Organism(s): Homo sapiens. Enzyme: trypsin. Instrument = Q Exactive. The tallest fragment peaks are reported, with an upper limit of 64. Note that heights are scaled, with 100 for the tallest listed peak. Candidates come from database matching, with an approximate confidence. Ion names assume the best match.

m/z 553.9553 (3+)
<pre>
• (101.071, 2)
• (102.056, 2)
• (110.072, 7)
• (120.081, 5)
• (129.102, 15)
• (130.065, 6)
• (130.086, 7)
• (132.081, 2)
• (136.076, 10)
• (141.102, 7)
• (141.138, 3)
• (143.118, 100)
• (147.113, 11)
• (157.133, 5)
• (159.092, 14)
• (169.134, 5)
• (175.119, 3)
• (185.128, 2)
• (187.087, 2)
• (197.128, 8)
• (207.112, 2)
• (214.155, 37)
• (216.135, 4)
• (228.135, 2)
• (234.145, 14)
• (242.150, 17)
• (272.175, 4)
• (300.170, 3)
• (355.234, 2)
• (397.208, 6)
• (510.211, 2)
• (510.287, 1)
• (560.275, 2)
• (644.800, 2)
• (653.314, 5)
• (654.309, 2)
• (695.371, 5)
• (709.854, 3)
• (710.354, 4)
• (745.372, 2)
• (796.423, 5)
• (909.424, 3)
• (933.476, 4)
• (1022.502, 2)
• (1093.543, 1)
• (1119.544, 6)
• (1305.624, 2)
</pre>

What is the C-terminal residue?
K, lysine.

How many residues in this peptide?
A total of 14 residues.

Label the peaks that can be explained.
a1	143.118
a2	214.155
b2	242.150
y1-H2O	129.102
y2	234.145
imm(W)	159.092
y1	147.113
imm(Y)	136.076
imm(H)	110.072
y1-NH3	130.086
y10	1119.544
y3	397.208
y7	796.423
y11++	653.314
y6	695.371
internal-AL-CO	157.133
y8	933.476
internal-LW-CO	272.175
y2-H2O	216.135
y12++ M+1	710.354
y12++	709.854
internal-LW	300.170
y10++	560.275
imm(Q)	101.071
b3	355.234
b9	1022.502
internal-AL	185.128
internal-WGEH	510.211
y13++	745.372
y11-NH3++	644.800
imm(E)	102.056
y11	1305.624
y4	510.287

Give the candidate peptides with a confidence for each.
{"(cam)-LALWGEHTGQLYSK": 0.85, "none of these": 0.15}

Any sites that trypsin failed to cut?
Zero missed sites.

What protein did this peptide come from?
Apolipoprotein B-100 (APOB, P04114), residues 1917 to 1930.

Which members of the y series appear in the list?
y1, y2, y3, y4, y6, y7, y8, y10, y11, y12 and y13.